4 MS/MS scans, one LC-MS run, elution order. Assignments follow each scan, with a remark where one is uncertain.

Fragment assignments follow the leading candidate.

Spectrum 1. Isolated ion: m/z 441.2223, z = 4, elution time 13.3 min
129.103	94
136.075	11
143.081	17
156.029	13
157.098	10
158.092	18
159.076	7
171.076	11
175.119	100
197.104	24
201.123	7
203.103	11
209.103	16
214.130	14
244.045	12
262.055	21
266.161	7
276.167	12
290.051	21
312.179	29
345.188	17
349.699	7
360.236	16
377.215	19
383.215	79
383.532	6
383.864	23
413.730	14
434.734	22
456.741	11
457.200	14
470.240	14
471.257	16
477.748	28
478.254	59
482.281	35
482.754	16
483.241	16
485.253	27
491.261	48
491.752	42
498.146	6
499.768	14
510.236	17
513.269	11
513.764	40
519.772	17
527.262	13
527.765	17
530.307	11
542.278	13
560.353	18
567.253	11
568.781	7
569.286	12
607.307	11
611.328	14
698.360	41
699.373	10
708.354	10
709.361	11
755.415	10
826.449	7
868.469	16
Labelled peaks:
- 175.12: y1 +R
- 276.17: y2 +T
- 377.22: y3 +T
- 607.31: y5 +ET
- 708.35: y6 +T
- 214.13: b2 +GR
- 527.26: b11^2+
- 158.09: y1-NH3
- 197.10: b2-NH3
- 568.78: b12-H2O^2+
- 527.77: b11^2+ isotope
- 569.29: b12-H2O^2+ isotope
- 709.36: y6 isotope
Ranking:
#1 GRPGEGRGNTATETTTR selected as M+1 | 99%
Explained intensity: 20%
Taxon: Homo sapiens
Order taken from the database: G1-R2, P3-A11, E13-T14

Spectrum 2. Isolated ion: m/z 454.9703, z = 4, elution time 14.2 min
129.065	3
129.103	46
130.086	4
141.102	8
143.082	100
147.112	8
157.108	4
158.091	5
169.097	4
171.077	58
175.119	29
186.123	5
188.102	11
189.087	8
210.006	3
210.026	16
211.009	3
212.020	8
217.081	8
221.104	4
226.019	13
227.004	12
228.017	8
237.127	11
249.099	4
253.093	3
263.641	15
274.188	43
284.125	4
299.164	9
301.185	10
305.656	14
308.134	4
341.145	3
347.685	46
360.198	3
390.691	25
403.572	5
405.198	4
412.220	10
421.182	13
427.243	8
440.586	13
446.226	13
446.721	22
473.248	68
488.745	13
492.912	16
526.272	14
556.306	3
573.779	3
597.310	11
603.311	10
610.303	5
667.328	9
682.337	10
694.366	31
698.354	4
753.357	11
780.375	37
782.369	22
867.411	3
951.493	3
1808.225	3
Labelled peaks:
- 175.12: y1 +R
- 360.20: y3 +GQ
- 473.25: y4 +P(ox)
- 237.13: y4^2+
- 610.30: y5 +H
- 305.66: y5^2+
- 667.33: y6 +G
- 780.38: y7 +P(ox)
- 390.69: y7^2+
- 597.31: y11^2+
- 682.34: y13^2+ +P(ox)G
- 492.91: y14^3+ +P(ox)
- 171.08: b2 +GP(ox)
- 284.13: b3 +P(ox)
- 341.15: b4 +G
- 157.11: y1-H2O
- 158.09: y1-NH3
- 143.08: a2
- 186.12: int. GK
- 308.13: int. P(ox)GH
- 412.22: int. P(ox)P(ox)GK
- 421.18: int. P(ox)GHP(ox)
Ranking:
#1 GP(ox)P(ox)GP(ox)P(ox)GKDGLP(ox)GHP(ox)GQR | 75%

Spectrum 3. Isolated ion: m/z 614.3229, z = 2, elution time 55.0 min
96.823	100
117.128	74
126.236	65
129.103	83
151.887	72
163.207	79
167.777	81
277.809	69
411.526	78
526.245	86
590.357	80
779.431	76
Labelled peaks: -
Ranking: unknown

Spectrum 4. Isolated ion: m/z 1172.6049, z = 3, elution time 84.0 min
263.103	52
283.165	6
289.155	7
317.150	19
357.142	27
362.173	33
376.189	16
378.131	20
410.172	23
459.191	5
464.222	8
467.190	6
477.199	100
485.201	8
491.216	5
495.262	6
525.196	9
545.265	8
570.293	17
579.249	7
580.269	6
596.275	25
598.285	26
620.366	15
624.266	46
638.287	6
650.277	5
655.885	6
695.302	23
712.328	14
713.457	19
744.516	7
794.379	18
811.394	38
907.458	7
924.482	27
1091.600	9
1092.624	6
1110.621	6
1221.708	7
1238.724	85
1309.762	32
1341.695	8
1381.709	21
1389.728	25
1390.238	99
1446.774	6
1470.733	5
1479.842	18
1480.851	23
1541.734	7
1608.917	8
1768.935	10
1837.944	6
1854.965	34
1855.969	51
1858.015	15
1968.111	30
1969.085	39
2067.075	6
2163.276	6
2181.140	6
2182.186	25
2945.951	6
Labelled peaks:
- 713.46: y7
- 1238.72: y12
- 1309.76: y13 +A
- 1479.84: y15 +GL
- 1608.92: y16 +Q(deam)
- 1768.94: y17 +C(cam)
- 1855.97: y18 +S
- 1969.09: y19 +I
- 2182.19: y21 +NV
- 1091.60: y21^2+
- 1341.70: y26^2+
- 1390.24: y27^2+ +P
- 1446.77: y28^2+ +I
- 362.17: b3 +DVF
- 477.20: b4 +D
- 624.27: b5 +F
- 1221.71: y12-NH3
- 1837.94: y18-H2O
- 1381.71: y27-NH3^2+
- 459.19: b4-H2O
- 596.28: a5
- 263.10: int. FD
- 357.14: int. PGSD
- 376.19: int. DFI
- 410.17: int. FDF
- 485.20: int. PGSDQ
- 598.29: int. PGSDQL
- 1480.85: y15 isotope
Ranking:
#1 DVFDFIPGSDQLNVISC(cam)Q(deam)GLAPSQGRPGLSLVK | 30%

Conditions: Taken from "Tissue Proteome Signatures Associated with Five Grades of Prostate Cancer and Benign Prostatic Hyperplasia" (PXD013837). The sample analysed here came from Homo sapiens. The sample: material: prostate tissue; clinical group: benign prostatic hyperplasia. Digestion protease: trypsin. The instrument in this experiment was Q Exactive; ions were fragmented by HCD.